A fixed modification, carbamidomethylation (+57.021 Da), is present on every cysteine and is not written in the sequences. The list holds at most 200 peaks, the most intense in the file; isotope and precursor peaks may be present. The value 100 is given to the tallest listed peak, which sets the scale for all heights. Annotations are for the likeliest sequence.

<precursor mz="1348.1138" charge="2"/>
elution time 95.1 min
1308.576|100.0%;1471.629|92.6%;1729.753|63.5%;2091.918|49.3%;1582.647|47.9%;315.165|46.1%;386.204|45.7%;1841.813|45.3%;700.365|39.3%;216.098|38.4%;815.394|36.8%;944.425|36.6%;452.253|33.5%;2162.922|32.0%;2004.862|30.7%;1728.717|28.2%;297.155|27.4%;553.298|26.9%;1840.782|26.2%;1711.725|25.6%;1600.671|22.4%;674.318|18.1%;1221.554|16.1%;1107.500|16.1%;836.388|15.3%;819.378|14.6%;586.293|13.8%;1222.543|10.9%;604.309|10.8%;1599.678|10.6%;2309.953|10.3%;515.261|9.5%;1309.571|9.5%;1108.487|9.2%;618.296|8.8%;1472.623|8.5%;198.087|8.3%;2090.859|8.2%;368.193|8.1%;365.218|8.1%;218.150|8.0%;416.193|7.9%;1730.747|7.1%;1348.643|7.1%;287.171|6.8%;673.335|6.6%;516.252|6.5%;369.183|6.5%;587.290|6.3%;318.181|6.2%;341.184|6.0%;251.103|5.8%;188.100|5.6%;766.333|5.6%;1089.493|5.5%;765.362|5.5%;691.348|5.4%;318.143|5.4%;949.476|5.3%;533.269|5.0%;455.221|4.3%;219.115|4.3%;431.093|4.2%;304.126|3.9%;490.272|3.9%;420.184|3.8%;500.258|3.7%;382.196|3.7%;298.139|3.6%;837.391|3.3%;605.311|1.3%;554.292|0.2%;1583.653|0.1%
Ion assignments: y2 (218.150), y3 (365.218), y4 (452.253), y5 (553.298), y6 (700.365), y7 (815.394), y8 (944.425), y9 (1107.500), y10 (1221.554), y11 (1308.576), y12 (1471.629), y13 (1599.678), y14 (1728.717), y15 (1841.813), y16 (2004.862), y17 (2091.918), y18 (2162.922), b2 (216.098), b3 (315.165), b4 (386.204), b5 (533.269), b6 (604.309), b7 (691.348), y9-H2O (1089.493), y13-NH3 (1582.647), y14-NH3 (1711.725), b2-H2O (198.087), b3-H2O (297.155), b3-NH3 (298.139), b4-H2O (368.193), b4-NH3 (369.183), b5-H2O (515.261), b5-NH3 (516.252), b6-H2O (586.293), b7-H2O (673.335), b7-NH3 (674.318), b8-H2O (836.388), b9-H2O (949.476), a2 (188.100), a3 (287.171), internal AF (219.115), internal SY (251.103), internal VAF (318.181), b6 isotope (605.311), b8-H2O isotope (837.391), y11 isotope (1309.571), y12 isotope (1472.623), y13-NH3 isotope (1583.653)
Best match: NTVAFASYLEQYSNYEDFTSFAK (99%)
Mods: none | Molecular formula: C124H171N27O41 | Calculated monoisotopic mass: 2694.2126 Da | Error: +0.2 ppm | Bond coverage: 20 of 22 | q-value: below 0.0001 | Species: Sordaria macrospora | Measured neutral mass: 2694.213 Da

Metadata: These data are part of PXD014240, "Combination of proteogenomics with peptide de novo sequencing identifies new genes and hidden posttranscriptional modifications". Taxon: Sordaria macrospora. Recorded for this sample: strain: R19027 (wild type); genotype: wild type; genome: PRJNA391581; material: mycelium; time: 7 days; medium: BMM liquid medium; method: trypsin digestion, pH 8. Digestion: trypsin.